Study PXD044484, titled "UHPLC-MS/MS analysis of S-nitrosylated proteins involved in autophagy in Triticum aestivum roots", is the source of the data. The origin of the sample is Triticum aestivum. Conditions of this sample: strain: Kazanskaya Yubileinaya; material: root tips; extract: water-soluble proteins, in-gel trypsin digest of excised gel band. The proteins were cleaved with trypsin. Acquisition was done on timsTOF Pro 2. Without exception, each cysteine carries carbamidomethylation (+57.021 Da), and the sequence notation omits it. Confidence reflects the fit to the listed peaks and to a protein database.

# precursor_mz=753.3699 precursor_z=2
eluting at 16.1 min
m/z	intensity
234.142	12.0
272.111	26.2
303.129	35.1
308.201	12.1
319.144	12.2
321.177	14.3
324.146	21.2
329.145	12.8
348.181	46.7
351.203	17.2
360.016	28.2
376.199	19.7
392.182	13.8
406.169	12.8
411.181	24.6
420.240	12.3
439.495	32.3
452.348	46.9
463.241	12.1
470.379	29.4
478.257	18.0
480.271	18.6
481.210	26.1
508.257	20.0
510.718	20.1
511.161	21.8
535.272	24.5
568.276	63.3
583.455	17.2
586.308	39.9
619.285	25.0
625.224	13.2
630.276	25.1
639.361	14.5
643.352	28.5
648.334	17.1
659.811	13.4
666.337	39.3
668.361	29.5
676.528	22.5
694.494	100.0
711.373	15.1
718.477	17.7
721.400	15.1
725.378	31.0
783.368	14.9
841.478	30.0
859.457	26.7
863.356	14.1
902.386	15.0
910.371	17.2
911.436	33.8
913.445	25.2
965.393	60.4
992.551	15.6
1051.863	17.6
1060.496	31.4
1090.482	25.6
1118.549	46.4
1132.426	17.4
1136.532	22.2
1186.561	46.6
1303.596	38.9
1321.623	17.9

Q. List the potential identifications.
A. LAWHSAGTFDVSSK
Estimated confidence: almost certain
Could also be: none close

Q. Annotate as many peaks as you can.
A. 568.276: y(11) 2+; 666.337: b(6); 1303.596: y(12)-H2O; 911.436: y(9); 535.272: y(5); 508.257: b(4); 480.271: a(4); 1321.623: y(12); 648.334: b(6)-H2O; 321.177: y(3); 420.240: y(4); 234.142: y(2)

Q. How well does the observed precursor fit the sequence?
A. Referenced to the computed m/z of 753.3728, the error is -3.8 ppm.

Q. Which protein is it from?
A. L-ascorbate peroxidase (LOC123092501, A0A3B6IS01), residues 39 to 52; it is shared, with other genes numbering 2.

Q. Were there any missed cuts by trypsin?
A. Missed cleavages: none.